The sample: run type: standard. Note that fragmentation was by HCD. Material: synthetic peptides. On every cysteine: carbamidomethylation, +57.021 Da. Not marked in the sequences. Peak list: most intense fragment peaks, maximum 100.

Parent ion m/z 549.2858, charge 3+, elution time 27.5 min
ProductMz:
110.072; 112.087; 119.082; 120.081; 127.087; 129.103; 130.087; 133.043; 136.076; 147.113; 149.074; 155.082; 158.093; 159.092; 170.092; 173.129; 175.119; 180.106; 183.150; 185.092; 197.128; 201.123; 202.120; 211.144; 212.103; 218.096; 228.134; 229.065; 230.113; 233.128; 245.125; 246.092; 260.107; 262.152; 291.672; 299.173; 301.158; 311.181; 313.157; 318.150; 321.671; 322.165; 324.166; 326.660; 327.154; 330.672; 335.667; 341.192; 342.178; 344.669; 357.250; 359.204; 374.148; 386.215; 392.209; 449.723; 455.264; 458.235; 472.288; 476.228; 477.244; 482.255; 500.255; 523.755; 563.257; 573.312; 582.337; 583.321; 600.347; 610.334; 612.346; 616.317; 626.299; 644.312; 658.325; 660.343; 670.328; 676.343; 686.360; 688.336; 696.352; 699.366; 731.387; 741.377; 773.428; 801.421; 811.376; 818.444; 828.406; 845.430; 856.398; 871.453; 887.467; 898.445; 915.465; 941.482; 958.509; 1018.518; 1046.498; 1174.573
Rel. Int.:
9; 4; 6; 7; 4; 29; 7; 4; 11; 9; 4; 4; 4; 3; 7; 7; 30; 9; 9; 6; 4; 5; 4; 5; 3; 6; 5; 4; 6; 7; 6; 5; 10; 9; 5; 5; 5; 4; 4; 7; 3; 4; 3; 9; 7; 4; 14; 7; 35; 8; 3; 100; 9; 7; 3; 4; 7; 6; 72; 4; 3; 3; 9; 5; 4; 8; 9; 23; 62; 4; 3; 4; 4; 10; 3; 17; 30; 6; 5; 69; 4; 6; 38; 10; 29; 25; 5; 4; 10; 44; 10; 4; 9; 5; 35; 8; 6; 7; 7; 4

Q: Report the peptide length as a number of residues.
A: Residue count: 14.

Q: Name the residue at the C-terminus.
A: That is arginine (R).

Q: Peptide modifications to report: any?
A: Nope.

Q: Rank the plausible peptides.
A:
  TQRNTSINMQLPSR - high, 99%

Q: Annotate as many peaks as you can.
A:
112.087: Imm-R-17
158.093: y1-17
173.129: internal SI-28
175.119: y1
180.106: y3^2
183.150: internal LP-28
185.092: internal PS
201.123: internal SI
202.120: a2
211.144: internal LP
212.103: b2-18
218.096: internal NM-28
228.134: y4-17^2
230.113: b2
245.125: y2-17
246.092: internal NM
260.107: internal MQ
262.152: y2
291.672: y5-18^2
301.158: b5^2
335.667: b6-18^2
341.192: y3-18
342.178: y3-17
344.669: b6^2
359.204: y3
374.148: internal NMQ
386.215: b3
392.209: b7-18^2
449.723: b8-17^2
455.264: y4-17
458.235: b8^2
472.288: y4
500.255: b4
523.755: b9^2
582.337: y5-18
583.321: y5-17
600.347: y5
660.343: a6
670.328: b6-18
688.336: b6
731.387: y6
773.428: a7
801.421: b7
828.406: y7-17
845.430: y7
887.467: a8
898.445: b8-17
915.465: b8
941.482: y8-17
958.509: y8
1046.498: b9
1174.573: b10

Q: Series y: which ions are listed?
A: y1, y2, y3, y4, y5, y6, y7 and y8.

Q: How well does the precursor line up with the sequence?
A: Theoretical m/z = 549.2861, thus error = -0.6 ppm.

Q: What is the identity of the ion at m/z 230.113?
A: The ion b2 accounts for m/z 230.113: the first 2 residues (TQ), charge 1+.